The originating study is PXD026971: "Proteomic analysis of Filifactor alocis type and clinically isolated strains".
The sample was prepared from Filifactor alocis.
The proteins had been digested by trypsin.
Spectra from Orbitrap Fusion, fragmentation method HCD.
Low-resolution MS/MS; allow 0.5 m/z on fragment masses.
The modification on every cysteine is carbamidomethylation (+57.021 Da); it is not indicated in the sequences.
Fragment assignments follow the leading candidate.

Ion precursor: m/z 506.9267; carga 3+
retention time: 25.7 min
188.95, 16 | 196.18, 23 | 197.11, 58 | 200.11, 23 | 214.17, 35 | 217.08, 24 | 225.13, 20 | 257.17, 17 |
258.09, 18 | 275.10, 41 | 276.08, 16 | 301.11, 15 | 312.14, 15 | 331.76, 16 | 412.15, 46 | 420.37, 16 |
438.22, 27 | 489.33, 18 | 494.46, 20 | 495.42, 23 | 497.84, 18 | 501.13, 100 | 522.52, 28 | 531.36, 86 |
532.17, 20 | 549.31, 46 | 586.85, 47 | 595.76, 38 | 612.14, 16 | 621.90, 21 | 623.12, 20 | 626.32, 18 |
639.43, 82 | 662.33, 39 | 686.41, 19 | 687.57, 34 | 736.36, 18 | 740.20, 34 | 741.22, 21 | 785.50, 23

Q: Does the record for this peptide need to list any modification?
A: No, none to report.

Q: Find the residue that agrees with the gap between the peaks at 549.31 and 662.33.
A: For a gap of 113.02, the match is leucine or isoleucine (L/I), with residue mass 113.08.

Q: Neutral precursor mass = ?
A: A neutral mass of 1517.758 Da follows from (m/z − 1.00728) × 3.

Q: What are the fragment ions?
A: y2 +QK (275.10); y3 +H (412.15); y4 +H (549.31); y5 +L (662.33); y5++ (331.76); y7++ +NV (438.22); y9++ +GE (531.36); y10++ +E (595.76); y11++ +S (639.43); y2-H2O (257.17); b2-NH3 (225.13); b3-NH3 (312.14); b8-H2O++ (420.37); a2 (214.17); a3 (301.11); y2-NH3 or b5++ (258.09); parent-H2O+++ (501.13)

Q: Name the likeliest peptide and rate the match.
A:
#1 QLSEGENVLHHQK (confidence 0.99)

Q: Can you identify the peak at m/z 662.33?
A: The peak at m/z 662.33 comes from y5, that is, the last 5 residues (LHHQK), charge 1+.

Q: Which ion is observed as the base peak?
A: At m/z 501.13 the ion is parent-H2O+++, which denotes the whole peptide after loss of water.

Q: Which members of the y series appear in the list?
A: y2, y3, y4, y5, y7, y9, y10 and y11.

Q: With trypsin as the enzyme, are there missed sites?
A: No missed cleavages.